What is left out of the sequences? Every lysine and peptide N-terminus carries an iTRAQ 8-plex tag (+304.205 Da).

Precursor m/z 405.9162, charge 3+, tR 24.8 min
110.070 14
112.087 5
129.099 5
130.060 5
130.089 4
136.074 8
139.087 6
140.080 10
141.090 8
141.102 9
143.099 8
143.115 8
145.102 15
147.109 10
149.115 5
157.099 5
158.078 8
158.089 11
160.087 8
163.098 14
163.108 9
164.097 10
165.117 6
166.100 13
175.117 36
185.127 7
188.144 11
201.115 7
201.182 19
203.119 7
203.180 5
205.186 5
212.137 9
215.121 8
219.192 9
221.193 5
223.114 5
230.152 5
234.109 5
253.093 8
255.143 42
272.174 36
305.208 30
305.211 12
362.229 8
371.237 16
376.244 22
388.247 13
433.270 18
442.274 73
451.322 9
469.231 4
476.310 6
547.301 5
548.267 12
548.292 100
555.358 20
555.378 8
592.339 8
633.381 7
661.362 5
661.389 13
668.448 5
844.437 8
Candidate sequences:
- AGDLLAVPR | 99%
Monoisotopic mass: 1214.7290 Da
Precursor mass error: -1.8 ppm
Source protein: DNA polymerase (TEU_04960, A0A097QTD6)
Precursor neutral mass: 1214.727 Da
Order taken from the database: none
Annotation: {"y1 +R": 175.12, "y2 +P": 272.17, "y3 +V": 371.24, "y4 +A": 442.27, "y5 +L": 555.36, "y6 +L": 668.45, "b1 +A": 376.24, "b2 +G": 433.27, "b3 +D": 548.29, "b4 +L": 661.39, "y1-NH3": 158.09, "y2-NH3": 255.14, "a4": 633.38, "LA internal": 185.13, "immonium R-NH3": 112.09, "tag ion": 305.21}

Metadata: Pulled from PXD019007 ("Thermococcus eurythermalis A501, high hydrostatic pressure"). The sample originates from Thermococcus eurythermalis. Cells lysed in urea/thiourea/CHAPS, reduced, alkylated, acetone precipitated, trypsin digested, 8-plex iTRAQ labelled, pooled, SCX fractionated into 20 fractions; nano-LC C18 35 min gradient, TripleTOF 5600 IDA. Sample details: strain: A501; material: cells; medium: Thermococcales rich medium; genome: CP008887-CP008888. enzyme=trypsin. Instrument: TripleTOF 5600.